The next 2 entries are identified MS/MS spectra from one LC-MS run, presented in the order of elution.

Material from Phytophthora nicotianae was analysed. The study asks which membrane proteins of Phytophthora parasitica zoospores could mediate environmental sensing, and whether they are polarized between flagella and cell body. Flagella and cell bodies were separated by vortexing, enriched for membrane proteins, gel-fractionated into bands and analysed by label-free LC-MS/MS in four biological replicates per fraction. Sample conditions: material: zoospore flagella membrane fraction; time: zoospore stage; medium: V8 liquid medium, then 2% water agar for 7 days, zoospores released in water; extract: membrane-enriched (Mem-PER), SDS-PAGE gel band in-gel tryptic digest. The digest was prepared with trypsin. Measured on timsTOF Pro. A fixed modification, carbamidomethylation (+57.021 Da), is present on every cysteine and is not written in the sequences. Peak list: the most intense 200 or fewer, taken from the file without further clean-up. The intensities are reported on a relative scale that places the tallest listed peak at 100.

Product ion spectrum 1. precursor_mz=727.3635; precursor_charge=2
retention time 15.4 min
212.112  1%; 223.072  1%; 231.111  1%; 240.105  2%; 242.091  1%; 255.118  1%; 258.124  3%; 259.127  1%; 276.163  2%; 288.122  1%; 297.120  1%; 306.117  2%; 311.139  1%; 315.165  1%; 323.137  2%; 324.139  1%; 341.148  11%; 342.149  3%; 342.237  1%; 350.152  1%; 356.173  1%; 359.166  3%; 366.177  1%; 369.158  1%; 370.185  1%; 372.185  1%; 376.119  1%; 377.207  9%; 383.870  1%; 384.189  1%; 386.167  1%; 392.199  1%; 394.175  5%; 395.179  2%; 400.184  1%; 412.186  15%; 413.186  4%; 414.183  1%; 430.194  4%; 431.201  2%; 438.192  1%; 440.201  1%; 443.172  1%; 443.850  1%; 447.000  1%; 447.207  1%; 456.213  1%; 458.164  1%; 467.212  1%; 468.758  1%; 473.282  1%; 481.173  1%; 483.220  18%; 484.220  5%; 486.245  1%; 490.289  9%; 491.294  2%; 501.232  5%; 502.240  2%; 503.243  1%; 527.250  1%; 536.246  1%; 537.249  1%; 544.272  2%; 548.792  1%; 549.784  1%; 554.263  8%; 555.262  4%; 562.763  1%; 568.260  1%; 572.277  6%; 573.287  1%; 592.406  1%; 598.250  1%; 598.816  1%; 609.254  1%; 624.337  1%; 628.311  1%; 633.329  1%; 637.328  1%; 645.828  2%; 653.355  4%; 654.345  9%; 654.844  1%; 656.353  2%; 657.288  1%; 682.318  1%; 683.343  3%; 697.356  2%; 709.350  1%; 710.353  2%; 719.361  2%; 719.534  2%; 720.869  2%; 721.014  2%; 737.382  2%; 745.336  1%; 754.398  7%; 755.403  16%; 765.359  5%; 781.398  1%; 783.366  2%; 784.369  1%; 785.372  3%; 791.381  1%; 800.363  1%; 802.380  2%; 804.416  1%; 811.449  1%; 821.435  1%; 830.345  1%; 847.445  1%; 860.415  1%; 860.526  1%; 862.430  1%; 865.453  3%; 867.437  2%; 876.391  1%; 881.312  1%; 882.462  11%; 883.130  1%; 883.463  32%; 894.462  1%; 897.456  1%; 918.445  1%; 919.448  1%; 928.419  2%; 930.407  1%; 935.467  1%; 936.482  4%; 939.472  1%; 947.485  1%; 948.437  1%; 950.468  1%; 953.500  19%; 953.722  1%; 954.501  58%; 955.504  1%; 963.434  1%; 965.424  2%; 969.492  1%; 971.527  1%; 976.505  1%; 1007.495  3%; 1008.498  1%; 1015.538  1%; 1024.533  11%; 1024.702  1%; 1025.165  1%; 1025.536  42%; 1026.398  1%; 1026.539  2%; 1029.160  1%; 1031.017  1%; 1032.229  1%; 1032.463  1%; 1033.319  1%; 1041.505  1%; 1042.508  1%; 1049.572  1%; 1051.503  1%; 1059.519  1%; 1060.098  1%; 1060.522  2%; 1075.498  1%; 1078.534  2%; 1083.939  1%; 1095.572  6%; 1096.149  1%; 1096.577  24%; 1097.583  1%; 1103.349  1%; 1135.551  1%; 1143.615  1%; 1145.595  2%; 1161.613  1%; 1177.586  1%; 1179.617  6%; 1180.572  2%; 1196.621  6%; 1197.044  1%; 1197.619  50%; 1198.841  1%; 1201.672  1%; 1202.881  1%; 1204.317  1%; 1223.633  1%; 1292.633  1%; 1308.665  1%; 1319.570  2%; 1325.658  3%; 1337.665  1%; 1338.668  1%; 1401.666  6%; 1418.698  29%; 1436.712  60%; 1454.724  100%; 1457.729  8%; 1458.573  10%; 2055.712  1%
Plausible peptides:
- EQTAAAQTYLTEK (prob. 99%)
Peak annotations: 377.207 -> y3 | 490.289 -> y4 | 653.355 -> y5 | 754.398 -> y6 | 882.462 -> y7 | 953.500 -> y8 | 1024.533 -> y9 | 1095.572 -> y10 | 1196.621 -> y11 | 598.816 -> y11^2+ | 430.194 -> b4 | 501.232 -> b5 | 572.277 -> b6 | 737.382 -> y6-NH3 | 936.482 -> y8-NH3 | 1007.495 -> y9-NH3 | 1078.534 -> y10-NH3 | 341.148 -> b3-H2O | 412.186 -> b4-H2O | 483.220 -> b5-H2O | 554.263 -> b6-H2O | 682.318 -> b7-H2O | 783.366 -> b8-H2O | 1059.519 -> b10-H2O | 544.272 -> a6 | 315.165 -> internal TAAA | 342.149 -> b3-H2O isotope | 413.186 -> b4-H2O isotope | 484.220 -> b5-H2O isotope | 491.294 -> y4 isotope | 502.240 -> b5 isotope | 503.243 -> b5 2nd isotope | 555.262 -> b6-H2O isotope | 784.369 -> b8-H2O isotope | 1008.498 -> y9-NH3 isotope

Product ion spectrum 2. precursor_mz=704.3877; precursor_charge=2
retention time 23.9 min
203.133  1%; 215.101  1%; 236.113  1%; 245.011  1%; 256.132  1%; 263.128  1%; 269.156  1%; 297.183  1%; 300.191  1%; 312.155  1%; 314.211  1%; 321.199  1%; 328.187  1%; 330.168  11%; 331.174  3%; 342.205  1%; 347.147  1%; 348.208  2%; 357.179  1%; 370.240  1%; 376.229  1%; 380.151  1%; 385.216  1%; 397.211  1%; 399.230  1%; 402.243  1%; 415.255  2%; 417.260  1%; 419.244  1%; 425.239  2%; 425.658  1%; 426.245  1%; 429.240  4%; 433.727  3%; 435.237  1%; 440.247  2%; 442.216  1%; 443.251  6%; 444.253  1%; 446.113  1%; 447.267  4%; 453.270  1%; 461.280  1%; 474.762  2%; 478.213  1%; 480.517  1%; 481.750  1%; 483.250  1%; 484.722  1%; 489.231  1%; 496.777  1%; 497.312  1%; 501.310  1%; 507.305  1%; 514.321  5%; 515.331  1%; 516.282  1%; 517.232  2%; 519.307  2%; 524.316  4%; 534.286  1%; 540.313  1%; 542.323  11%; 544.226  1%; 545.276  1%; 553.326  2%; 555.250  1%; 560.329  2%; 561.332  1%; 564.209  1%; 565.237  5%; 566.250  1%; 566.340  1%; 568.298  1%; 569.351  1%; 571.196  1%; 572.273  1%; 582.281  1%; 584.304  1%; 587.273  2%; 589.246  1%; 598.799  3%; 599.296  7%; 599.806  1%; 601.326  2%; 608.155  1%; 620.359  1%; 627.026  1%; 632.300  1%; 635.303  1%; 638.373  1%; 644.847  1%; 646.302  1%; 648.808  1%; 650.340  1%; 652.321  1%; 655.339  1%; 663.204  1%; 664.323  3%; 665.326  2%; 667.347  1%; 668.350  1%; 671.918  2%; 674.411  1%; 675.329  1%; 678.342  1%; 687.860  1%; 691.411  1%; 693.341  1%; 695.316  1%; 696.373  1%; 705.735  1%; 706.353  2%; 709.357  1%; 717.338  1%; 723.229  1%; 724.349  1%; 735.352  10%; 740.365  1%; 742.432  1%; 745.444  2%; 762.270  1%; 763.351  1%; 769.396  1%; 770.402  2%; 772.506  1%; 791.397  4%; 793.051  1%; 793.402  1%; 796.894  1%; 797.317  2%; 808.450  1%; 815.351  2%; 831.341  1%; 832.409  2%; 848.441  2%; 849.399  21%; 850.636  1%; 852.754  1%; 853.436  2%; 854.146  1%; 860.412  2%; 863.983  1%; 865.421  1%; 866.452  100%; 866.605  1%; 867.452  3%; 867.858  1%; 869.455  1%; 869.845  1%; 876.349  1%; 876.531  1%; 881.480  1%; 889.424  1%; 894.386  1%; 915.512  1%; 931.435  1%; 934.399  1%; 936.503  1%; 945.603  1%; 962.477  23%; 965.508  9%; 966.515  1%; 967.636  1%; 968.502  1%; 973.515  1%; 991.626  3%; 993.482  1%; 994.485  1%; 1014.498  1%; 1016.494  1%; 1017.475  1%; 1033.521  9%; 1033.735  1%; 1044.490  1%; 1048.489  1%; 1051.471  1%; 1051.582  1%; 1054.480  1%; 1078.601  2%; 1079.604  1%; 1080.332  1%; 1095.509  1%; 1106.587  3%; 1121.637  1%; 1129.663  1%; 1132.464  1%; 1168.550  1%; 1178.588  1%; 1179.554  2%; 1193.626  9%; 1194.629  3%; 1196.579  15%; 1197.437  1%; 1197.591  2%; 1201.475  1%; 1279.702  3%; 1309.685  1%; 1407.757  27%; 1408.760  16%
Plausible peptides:
- TLDLVPTDIHQR (prob. 90%)
Peak annotations: 553.326 -> y4 | 769.396 -> y6 | 866.452 -> y7 | 433.727 -> y7^2+ | 965.508 -> y8 | 1078.601 -> y9 | 1193.626 -> y10 | 330.168 -> b3 | 443.251 -> b4 | 542.323 -> b5 | 650.340 -> y5-H2O | 848.441 -> y7-H2O | 644.847 -> y11-H2O^2+ | 312.155 -> b3-H2O | 425.239 -> b4-H2O | 524.316 -> b5-H2O | 415.255 -> a4 | 514.321 -> a5 | 1407.757 -> precursor | 328.187 -> internal DLV | 342.205 -> internal LDL | 331.174 -> b3 isotope | 426.245 -> b4-H2O isotope | 444.253 -> b4 isotope | 867.452 -> y7 isotope | 966.515 -> y8 isotope | 1079.604 -> y9 isotope | 1194.629 -> y10 isotope | 1408.760 -> precursor isotope